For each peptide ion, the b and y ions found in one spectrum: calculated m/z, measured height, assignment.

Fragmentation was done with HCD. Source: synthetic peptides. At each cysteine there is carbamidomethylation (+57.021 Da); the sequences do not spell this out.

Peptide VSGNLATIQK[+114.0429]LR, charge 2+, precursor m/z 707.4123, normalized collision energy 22
175.119   160 (y_1+) / 187.108   40 (b_2+) / 288.203   110 (y_2+) / 358.172   170 (b_4+) / 471.256   270 (b_5+) /
528.830   20 (y_8++) / 530.341   170 (y_3+) / 542.293   230 (b_6+) / 585.851   60 (y_9++) / 614.362   320 (y_10++) /
643.341   60 (b_7+) / 657.878   300 (y_11++) / 658.399   559 (y_4+) / 756.425   90 (b_8+) / 771.484   340 (y_5+) /
872.531   899 (y_6+) / 884.484   50 (b_9+) / 943.568   999 (y_7+) / 1056.652   190 (y_8+) / 1126.621   60 (b_10+) /
1227.717   30 (y_10+) / 1239.706   110 (b_11+)

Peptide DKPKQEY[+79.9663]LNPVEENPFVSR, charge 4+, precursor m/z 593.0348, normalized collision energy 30
175.119   70 (y_1+) / 244.129   80 (b_2+) / 262.151   120 (y_2+) / 303.174   589 (y_5++) / 361.219   330 (y_3+) /
485.208   120 (b_7++) / 508.288   330 (y_4+) / 541.750   110 (b_8++) / 598.771   999 (b_9++) / 605.341   909 (y_5+) /
647.297   310 (b_10++) / 696.832   130 (b_11++) / 719.383   150 (y_6+) / 761.353   160 (b_12++) / 825.874   80 (b_13++) /
848.426   130 (y_7+) / 882.896   90 (b_14++) / 969.408   40 (b_7+) / 977.469   320 (y_8+) / 1082.492   30 (b_8+) /
1196.535   160 (b_9+)

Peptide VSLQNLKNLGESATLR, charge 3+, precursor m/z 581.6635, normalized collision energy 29
175.119   100 (y_1+) / 187.108   230 (b_2+) / 274.164   20 (y_5++) / 288.203   40 (y_2+) / 300.192   10 (b_3+) /
367.196   10 (y_7++) / 389.251   170 (y_3+) / 428.250   40 (b_4+) / 449.261   40 (b_8++) / 460.288   190 (y_4+) /
542.293   80 (b_5+) / 544.807   200 (y_10++) / 547.320   659 (y_5+) / 601.349   120 (y_11++) / 655.377   80 (b_6+) /
658.370   509 (y_12++) / 676.362   310 (y_6+) / 722.399   390 (y_13++) / 728.394   10 (b_14++) / 733.384   929 (y_7+) /
778.941   529 (y_14++) / 783.472   50 (b_7+) / 822.457   999 (y_15++) / 846.468   160 (y_8+) / 897.515   170 (b_8+) /
960.511   310 (y_9+) / 1010.599   40 (b_9+) / 1067.621   10 (b_10+) / 1088.606   100 (y_10+) / 1201.690   30 (y_11+) /
1315.733   20 (y_12+)

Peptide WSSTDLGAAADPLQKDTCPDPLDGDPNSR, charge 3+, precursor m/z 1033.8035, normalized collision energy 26
175.119   40 (y_1+) / 262.151   20 (y_2+) / 274.119   180 (b_2+) / 361.151   20 (b_3+) / 462.198   20 (b_4+) /
473.247   999 (y_4+) / 485.733   160 (y_9++) / 543.247   30 (y_10++) / 577.225   120 (b_5+) / 588.274   20 (y_5+) /
591.773   140 (y_11++) / 645.295   480 (y_6+) / 671.788   70 (y_12++) / 690.309   90 (b_6+) / 747.331   20 (b_7+) /
760.322   140 (y_7+) / 818.368   70 (b_8+) / 828.897   20 (b_16++) / 843.873   90 (y_15++) / 873.406   40 (y_8+) /
879.421   20 (b_17++) / 889.405   70 (b_9+) / 907.902   50 (y_16++) / 959.436   40 (b_18++) / 960.442   60 (b_10+) /
964.444   20 (y_17++) / 970.459   819 (y_9+) / 1012.971   729 (y_18++) / 1065.476   50 (b_20++) / 1070.484   140 (y_19++) /
1075.469   110 (b_11+) / 1085.486   40 (y_10+) / 1106.003   180 (y_20++) / 1141.521   270 (y_21++) / 1172.522   20 (b_12+) /
1177.040   150 (y_22++) / 1182.539   350 (y_11+) / 1205.551   480 (y_23++) / 1228.058   20 (b_23++) / 1262.093   150 (y_24++) /
1285.606   20 (b_13+) / 1314.082   20 (b_25++) / 1319.606   60 (y_25++) / 1342.569   80 (y_12+) / 1370.130   40 (y_26++) /
1413.664   130 (b_14+) / 1443.617   70 (y_13+) / 1457.162   50 (y_28++) / 1558.644   50 (y_14+) / 1686.739   20 (y_15+) /
1757.834   10 (b_17+) / 1917.865   10 (b_18+)